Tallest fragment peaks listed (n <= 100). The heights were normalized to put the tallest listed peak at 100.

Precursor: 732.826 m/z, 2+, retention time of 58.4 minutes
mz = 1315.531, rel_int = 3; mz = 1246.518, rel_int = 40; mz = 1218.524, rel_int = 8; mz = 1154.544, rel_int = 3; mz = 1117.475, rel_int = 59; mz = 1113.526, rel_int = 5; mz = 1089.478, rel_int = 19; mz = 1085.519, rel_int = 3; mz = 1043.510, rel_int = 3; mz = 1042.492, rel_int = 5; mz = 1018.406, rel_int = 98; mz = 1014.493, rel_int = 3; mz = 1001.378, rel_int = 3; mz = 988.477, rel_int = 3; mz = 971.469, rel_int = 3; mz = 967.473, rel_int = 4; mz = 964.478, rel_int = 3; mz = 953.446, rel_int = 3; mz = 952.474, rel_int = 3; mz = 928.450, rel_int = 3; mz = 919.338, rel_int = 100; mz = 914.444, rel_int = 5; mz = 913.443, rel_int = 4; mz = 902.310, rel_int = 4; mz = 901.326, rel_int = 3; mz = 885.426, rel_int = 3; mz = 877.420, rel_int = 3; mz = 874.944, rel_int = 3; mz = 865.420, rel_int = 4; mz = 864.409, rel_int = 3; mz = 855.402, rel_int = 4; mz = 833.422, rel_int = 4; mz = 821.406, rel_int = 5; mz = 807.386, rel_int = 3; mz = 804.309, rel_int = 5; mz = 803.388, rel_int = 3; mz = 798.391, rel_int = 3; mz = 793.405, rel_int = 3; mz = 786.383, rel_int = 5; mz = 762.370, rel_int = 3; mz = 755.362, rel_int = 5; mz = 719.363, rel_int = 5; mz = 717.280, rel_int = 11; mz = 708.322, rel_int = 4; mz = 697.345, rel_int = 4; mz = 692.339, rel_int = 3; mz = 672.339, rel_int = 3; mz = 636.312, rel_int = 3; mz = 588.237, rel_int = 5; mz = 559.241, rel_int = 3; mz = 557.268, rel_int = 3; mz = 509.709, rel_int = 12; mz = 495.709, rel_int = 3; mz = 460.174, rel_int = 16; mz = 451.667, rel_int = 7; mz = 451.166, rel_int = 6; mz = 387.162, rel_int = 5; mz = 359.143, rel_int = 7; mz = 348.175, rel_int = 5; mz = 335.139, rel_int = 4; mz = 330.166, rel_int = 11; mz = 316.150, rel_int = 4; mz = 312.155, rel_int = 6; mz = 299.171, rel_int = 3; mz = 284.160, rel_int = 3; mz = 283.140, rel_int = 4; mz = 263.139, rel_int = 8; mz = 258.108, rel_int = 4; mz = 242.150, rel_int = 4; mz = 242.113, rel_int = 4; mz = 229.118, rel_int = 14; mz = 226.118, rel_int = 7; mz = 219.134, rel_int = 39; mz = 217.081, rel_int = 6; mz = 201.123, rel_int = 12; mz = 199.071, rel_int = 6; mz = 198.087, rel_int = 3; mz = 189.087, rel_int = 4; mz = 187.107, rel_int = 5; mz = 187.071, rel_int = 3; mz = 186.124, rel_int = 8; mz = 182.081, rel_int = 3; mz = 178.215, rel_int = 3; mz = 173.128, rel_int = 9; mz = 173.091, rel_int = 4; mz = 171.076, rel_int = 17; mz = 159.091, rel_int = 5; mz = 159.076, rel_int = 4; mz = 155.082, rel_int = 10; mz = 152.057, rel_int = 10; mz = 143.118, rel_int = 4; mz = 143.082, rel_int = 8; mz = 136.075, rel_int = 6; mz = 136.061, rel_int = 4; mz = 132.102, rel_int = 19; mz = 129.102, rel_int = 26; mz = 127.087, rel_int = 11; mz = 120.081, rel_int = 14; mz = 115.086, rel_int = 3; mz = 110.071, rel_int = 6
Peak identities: 132.102 (y1 +L) | 219.134 (y2 +S) | 348.175 (y3 +E) | 877.420 (y8) | 387.162 (b3 +RDD) | 588.237 (b5 +SN) | 717.280 (b6 +E) | 359.143 (b6^2) | 804.309 (b7 +S) | 919.338 (b8 +D) | 460.174 (b8^2) | 1018.406 (b9 +V) | 509.709 (b9^2) | 1117.475 (b10 +V) | 559.241 (b10^2) | 1246.518 (b11 +E) | 201.123 (y2-H2O) | 330.166 (y3-H2O) | 901.326 (b8-H2O) | 902.310 (b8-NH3) | 451.166 (b8-H2O^2) | 1001.378 (b9-NH3) | 1315.531 (b12-H2O) | 1089.478 (a10) | 1218.524 (a11) | 189.087 (ES-CO internal) | 199.071 (ES-H2O internal) | 217.081 (ES internal) | 229.118 (VE internal) | 316.150 (VES internal) | 451.667 (b8-H2O^2+i)
Candidates, best first:
1. RDDSNESDVVESL - 99%
Modified residues: none; Elemental formula: C57H93N17O28; Calculated monoisotopic mass: 1463.6376 Da; Explained intensity: 61%; Species: Homo sapiens; Observed mass: 1463.637 Da; Order taken from the database: R1-D3, S4-N5

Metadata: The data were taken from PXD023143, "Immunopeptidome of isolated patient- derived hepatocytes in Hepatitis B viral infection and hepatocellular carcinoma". Species sampled: Homo sapiens. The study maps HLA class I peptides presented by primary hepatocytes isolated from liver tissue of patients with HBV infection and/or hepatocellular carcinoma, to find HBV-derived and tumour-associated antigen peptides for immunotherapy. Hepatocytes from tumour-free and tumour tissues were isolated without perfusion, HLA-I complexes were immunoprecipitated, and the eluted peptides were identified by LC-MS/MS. Recorded for this sample: extract: HLA-I bound peptides (immunoprecipitation). Keep in mind that nobody digested this sample with a protease before measuring it. Acquisition: HCD on Orbitrap Fusion Lumos.